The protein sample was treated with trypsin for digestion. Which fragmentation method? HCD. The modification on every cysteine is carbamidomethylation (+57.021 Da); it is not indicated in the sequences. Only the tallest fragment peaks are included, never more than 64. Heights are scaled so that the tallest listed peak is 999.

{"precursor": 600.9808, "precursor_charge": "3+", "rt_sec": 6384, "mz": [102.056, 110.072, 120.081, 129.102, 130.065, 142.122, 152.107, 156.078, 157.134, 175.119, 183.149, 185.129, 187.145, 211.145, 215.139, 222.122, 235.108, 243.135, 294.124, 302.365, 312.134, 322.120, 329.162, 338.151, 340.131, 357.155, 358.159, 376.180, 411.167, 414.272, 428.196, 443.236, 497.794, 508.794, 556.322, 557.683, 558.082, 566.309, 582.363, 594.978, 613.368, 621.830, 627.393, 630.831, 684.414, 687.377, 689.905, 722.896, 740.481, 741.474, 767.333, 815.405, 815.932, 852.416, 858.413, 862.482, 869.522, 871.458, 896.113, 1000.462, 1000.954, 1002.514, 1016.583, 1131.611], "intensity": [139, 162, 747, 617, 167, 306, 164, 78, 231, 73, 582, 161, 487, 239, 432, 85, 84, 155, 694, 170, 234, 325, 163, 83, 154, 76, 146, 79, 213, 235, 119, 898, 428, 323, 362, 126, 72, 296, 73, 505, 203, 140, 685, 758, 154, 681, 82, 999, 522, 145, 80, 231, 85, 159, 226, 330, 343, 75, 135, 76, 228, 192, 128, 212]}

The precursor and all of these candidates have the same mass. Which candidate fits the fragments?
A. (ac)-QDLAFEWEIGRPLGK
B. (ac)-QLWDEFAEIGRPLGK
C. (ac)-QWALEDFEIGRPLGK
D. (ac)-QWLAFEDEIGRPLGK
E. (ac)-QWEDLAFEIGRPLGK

Candidate C: (ac)-QWALEDFEIGRPLGK.

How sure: very high, 99%
Assignments: {"414.27": "y4", "627.39": "y6", "740.48": "y7", "869.52": "y8", "1016.58": "y9", "508.79": "y9++", "1131.61": "y10", "566.31": "y10++", "630.83": "y11++", "687.38": "y12++", "722.90": "y13++", "815.93": "y14++", "357.16": "b2", "428.20": "b3", "129.10": "y1-H2O", "621.83": "y11-H2O++", "340.13": "b2-NH3", "411.17": "b3-NH3", "767.33": "b6-H2O", "329.16": "a2", "594.98": "precursor-H2O+++", "157.13": "internal AL-CO", "183.15": "internal PL-CO", "185.13": "internal AL", "211.15": "internal PL", "215.14": "internal LE-CO", "243.14": "internal LE", "358.16": "internal LED", "102.06": "immonium E", "120.08": "immonium F"}